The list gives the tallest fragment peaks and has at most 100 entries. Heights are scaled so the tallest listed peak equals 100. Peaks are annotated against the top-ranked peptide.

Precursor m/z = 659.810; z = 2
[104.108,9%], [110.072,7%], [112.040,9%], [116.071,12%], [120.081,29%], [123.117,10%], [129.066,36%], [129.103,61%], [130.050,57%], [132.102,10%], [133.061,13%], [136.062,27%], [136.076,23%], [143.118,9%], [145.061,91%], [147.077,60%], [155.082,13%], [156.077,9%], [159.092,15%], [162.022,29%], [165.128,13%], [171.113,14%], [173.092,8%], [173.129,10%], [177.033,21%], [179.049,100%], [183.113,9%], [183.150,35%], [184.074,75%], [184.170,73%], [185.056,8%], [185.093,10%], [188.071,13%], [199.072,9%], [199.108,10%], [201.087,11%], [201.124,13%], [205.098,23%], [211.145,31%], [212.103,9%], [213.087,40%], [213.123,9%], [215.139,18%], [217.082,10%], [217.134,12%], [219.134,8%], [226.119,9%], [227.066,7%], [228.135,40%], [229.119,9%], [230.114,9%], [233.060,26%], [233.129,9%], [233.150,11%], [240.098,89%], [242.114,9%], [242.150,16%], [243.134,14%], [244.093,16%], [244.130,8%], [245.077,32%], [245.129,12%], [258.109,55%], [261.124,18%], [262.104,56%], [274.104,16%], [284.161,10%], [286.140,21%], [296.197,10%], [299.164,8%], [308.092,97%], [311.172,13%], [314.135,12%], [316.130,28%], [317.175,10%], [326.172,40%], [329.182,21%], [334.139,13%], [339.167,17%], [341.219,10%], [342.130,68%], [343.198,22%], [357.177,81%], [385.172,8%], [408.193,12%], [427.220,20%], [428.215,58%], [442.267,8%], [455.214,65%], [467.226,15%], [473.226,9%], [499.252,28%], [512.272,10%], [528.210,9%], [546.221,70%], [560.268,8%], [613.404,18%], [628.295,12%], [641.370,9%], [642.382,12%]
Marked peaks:
| m/z | ion |
|---|---|
| 147.08 | y1 +Q |
| 262.10 | y2 +D |
| 130.05 | b1 +(+42.01)-S |
| 258.11 | b2 +Q |
| 357.18 | b3 +V |
| 428.22 | b4 +A |
| 499.25 | b5 +A |
| 628.30 | b6 +E |
| 129.07 | y1-H2O |
| 244.09 | y2-H2O |
| 245.08 | y2-NH3 |
| 240.10 | b2-H2O |
| 339.17 | b3-H2O |
| 230.11 | a2 |
| 329.18 | a3 |
| 242.15 | int(VAA) |
| 286.14 | int(GLD) |
| 343.20 | int(TAGL) |
Potential peptides:
1. (+42.01)-SQVAAESTAGLDQ - 99%
Modifications: acetylation on the N-terminus | Molecular formula: C53H87N15O24 | Calculated mass: 1317.6048 Da | Intensity explained: 28% | Bond coverage: 8 of 12 | From protein: ATP-dependent RNA helicase DDX3Y (Ddx3y, Q62095) | Position in protein: 2-14 | Taxon: Mus musculus | Order not fixed by the main ion series: S7-L11

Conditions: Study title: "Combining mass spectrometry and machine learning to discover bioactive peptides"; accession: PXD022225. Sample from Mus musculus. A protease was not used on the sample before the peptides were measured. Ion dissociation was performed by HCD.